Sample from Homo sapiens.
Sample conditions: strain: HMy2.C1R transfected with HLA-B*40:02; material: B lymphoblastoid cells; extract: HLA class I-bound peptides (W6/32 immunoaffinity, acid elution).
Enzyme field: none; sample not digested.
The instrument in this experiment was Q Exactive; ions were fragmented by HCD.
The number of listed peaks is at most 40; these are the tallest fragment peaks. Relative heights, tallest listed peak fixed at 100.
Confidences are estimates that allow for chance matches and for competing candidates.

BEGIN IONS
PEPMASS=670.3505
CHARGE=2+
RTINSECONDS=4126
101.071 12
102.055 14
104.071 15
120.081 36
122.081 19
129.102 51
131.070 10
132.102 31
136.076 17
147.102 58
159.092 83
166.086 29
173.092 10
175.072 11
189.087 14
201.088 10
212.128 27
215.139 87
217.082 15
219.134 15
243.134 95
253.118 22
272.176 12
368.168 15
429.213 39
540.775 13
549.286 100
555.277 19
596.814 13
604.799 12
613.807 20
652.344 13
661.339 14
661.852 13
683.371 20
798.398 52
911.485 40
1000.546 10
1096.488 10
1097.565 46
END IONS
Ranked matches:
1. LEWLDKSKSSF (almost certain)
Formula: C62H94N14O19 | Calculated monoisotopic mass: 1338.6820 Da | Mass error: +3.3 ppm | Cleavages seen: 9 of 10 | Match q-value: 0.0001 | Source protein: Vacuolar protein-sorting-associated protein 25 (VPS25, Q9BRG1) | Order taken from the database: S7-K8
What each peak is: {"E immonium": 102.055, "F immonium": 120.081, "W immonium": 159.092, "y1": 166.086, "internal-SS": 175.072, "a2": 215.139, "b2": 243.134, "y2": 253.118, "b3": 429.213, "y9-NH3^2": 540.775, "y9^2": 549.286, "y5": 555.277, "y10-H2O^2": 604.799, "y10^2": 613.807, "p-H2O^2": 661.339, "y6": 683.371, "y7": 798.398, "y8": 911.485, "b8": 1000.546, "y9": 1097.565}